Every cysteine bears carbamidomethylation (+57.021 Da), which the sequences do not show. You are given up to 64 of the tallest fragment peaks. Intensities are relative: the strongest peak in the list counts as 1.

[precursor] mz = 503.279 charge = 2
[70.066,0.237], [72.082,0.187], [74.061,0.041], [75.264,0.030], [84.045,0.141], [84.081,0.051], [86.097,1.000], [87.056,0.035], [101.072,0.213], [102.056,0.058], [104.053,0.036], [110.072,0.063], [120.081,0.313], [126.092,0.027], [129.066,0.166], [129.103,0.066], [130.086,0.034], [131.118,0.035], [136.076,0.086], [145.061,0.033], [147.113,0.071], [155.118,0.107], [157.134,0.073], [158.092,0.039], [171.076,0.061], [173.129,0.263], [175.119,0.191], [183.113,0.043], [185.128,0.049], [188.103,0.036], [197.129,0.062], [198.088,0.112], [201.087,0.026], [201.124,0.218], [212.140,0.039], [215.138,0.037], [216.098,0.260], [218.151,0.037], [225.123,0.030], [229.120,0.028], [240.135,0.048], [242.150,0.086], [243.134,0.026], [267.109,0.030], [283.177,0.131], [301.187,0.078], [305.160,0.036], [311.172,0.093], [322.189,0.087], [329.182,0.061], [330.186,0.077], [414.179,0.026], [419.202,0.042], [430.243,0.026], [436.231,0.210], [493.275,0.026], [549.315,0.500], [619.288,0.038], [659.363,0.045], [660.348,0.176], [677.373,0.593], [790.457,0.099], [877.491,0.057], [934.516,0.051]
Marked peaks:
ion	m/z
imm(Q-NH3)	84.05
imm(L/I)	86.10
imm(N)	87.06
a2	101.07
imm(F)	120.08
b2	129.07
internal-GS	145.06
y1-NH3	158.09
internal-SL-CO	173.13
y1	175.12
internal-SL-H2O	183.11
a3	188.10
b3-H2O	198.09
internal-SL	201.12
b3	216.10
internal-LQ	242.15
a4	301.19
y2-NH3	305.16
b4-H2O	311.17
y2	322.19
b4	329.18
y3-NH3	419.20
y7-H2O 2+	430.24
y3	436.23
y4	549.32
y5-NH3	660.35
y5	677.37
y6	790.46
y7	877.49
y8	934.52
Top hit: AGSLQLNFR, secure, 99%
Modifications: none | Formula: C44H72N14O13 | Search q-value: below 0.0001 | Order not fixed by the main ion series: none

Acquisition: Protease for the digest: trypsin. Peptides were fragmented with HCD.